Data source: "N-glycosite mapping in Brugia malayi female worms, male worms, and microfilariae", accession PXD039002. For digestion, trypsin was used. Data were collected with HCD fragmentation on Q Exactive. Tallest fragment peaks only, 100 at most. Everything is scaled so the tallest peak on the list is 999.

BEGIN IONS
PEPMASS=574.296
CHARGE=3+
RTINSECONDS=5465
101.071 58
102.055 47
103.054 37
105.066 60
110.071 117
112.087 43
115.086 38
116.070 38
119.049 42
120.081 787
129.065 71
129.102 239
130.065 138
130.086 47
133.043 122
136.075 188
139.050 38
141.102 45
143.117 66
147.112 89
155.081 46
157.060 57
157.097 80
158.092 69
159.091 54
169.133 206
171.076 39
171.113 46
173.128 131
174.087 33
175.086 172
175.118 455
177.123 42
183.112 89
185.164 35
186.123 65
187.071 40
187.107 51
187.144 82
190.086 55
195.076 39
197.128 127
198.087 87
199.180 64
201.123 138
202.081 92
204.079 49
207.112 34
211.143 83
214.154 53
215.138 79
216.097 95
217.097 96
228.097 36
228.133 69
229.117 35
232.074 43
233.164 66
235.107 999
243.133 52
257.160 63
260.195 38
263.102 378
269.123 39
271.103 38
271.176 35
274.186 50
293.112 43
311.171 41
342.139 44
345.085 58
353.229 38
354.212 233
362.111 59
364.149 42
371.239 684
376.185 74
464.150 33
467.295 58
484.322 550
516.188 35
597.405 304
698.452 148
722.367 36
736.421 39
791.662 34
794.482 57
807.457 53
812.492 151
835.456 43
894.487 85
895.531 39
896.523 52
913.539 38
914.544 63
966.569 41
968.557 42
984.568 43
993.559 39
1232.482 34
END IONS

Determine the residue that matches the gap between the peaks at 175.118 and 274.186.
Here the gap is 99.068, a match for valine (V) with its residue mass of 99.068.

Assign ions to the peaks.
175.12 y1 +R | 274.19 y2 +V | 371.24 y3 +P | 186.12 y3(2+) | 484.32 y4 +L | 597.41 y5 +L | 698.45 y6 +T | 812.49 y7 +N | 913.54 y8 +T | 263.10 b2 +DF | 376.19 b3 +I | 158.09 y1-17 | 257.16 y2-17 | 353.23 y3-18 | 354.21 y3-17 | 467.30 y4-17 | 794.48 y7-18 | 895.53 y8-18 | 896.52 y8-17 | 966.57 y9-18 | 235.11 a2 | 169.13 int(PV-28) | 174.09 int(NS-28) | 187.14 int(TL-28) | 197.13 int(PV) | 198.09 int(TN-18) | 202.08 int(NS) | 204.08 int(C[+57.0215]A-28) | 211.14 int(LP) | 215.14 int(TL) | 216.10 int(TN) | 228.13 int(IN) | 232.07 int(C[+57.0215]A) | 362.11 int(NSC[+57.0215]) | 112.09 imm(R-17) | 120.08 imm(F) | 133.04 imm(C(cam))

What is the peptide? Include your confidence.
{"DFINSC[+57.0215]ATNTLLPVR": "confident"}

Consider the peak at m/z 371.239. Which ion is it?
The annotation at m/z 371.239 is y3, which stands for the last 3 residues (PVR), charge 1+.